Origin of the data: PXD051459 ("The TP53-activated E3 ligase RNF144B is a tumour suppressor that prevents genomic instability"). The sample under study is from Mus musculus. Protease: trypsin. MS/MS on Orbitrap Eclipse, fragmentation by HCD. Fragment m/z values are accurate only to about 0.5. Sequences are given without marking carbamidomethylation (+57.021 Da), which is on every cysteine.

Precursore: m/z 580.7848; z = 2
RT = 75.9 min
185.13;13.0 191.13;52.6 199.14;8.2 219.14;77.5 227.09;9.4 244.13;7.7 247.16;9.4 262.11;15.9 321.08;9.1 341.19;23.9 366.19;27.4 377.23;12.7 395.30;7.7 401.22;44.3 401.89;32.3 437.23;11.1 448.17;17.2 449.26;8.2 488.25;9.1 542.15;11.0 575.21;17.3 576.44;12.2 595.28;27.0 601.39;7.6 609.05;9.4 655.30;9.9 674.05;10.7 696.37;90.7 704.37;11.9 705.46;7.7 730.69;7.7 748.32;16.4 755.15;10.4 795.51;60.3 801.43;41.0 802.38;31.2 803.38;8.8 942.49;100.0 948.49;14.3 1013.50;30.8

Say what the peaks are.
262.11 -> y2+ +DK, 377.23 -> y3+ +D, 448.17 -> y4+ +A, 595.28 -> y5+ +F, 696.37 -> y6+ +T, 795.51 -> y7+ +V, 942.49 -> y8+ +F, 1013.50 -> y9+ +A, 219.14 -> b2+ +FA, 366.19 -> b3+ +F, 244.13 -> y2-H2O+, 191.13 -> a2+, 437.23 -> a4+

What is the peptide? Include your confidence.
FAFVTFADDK 0.99

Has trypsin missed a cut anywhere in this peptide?
Count: 0.

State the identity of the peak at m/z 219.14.
m/z 219.14 corresponds to b2+, i.e. the first 2 residues (FA), charge 1+.

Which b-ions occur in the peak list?
b2 and b3.